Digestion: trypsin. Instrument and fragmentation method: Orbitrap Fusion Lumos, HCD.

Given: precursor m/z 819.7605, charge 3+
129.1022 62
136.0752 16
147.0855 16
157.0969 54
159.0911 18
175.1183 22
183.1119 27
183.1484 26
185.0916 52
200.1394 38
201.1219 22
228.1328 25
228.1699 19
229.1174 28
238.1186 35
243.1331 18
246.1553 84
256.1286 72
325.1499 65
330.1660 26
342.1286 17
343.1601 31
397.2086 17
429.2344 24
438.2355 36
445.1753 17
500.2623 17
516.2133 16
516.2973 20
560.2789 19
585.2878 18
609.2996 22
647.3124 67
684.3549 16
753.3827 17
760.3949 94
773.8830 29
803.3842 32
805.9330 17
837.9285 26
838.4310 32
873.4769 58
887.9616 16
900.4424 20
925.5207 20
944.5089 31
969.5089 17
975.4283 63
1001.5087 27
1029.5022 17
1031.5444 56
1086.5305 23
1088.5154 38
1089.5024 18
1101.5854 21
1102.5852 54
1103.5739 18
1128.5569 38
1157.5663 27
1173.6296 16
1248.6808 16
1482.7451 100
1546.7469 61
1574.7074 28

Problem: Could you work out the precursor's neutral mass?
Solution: The value is 2456.260 Da, the product of (m/z − 1.00728) and 3.

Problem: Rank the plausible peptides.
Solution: SPASIEVVKPM(ox)EAASAILSQADAR
Estimated confidence: firm

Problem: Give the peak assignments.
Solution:
- y1, 175.1183
- y2, 246.1553
- y5, 560.2789
- y6, 647.3124
- y7, 760.3949
- y8, 873.4769
- y9, 944.5089
- y10, 1031.5444
- y11, 1102.5852
- y12, 1173.6296
- y15, 1546.7469
- y15 2+, 773.8830
- y16 2+, 837.9285
- y19 2+, 1001.5087
- y21 2+, 1101.5854
- b2, 185.0916
- b3, 256.1286
- b4, 343.1601
- b6, 585.2878
- b7, 684.3549
- y15-CH4SO, 1482.7451
- b3-H2O, 238.1186
- b4-H2O, 325.1499
- b5-H2O, 438.2355
- a2, 157.0969
- a3, 228.1328
- internal SI-H2O, 183.1119
- internal SI, 201.1219
- internal VK, 228.1699
- internal EV, 229.1174
- internal IE, 243.1331
- internal SIE, 330.1660
- internal SIEV, 429.2344
- internal PM(ox)EA, 445.1753
- internal PM(ox)EAA, 516.2133
- y16 2+ 13C, 838.4310
Likely co-fragmented peptide: QVLGQM(ox)VIDEELLGDGHSYSPR, 3+, precursor 820.40. Ions: y5 609.2996, y9 975.4283, y10 1088.5154, y14 1574.7074